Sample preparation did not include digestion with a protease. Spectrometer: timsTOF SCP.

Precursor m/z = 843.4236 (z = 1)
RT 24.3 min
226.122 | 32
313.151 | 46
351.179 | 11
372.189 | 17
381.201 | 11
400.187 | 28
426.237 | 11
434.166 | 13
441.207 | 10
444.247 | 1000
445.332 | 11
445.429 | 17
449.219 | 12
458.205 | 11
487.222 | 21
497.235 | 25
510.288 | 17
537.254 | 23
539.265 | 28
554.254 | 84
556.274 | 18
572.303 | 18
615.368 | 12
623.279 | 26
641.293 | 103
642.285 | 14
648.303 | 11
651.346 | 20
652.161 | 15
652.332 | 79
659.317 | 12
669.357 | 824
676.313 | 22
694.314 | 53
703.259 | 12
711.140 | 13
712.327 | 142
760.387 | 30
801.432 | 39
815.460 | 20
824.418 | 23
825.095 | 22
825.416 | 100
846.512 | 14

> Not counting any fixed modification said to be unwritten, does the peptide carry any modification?
No modifications to list.

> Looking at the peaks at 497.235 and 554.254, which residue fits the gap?
The separation is 57.019, consistent with glycine (G) at residue mass 57.021.

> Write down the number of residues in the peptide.
9 residues.

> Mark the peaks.
y5 (444.247), y6 +Q (572.303), y7 +P (669.357), b4 (400.187), b5 +P (497.235), b6 +G (554.254), b7 +S (641.293), b8 +A (712.327), y5-18 (426.237), y7-18 (651.346), y7-17 (652.332), b7-18 (623.279), b8-18 (694.314), a4 (372.189), precursor-18 (825.416), internal-PQ (226.122), internal-SPQ (313.151)

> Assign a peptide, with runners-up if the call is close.
SSPQPGSAL
Posterior probability: 0.99

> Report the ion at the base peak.
m/z 444.247 corresponds to y5, i.e. the last 5 residues (PGSAL), charge 1+.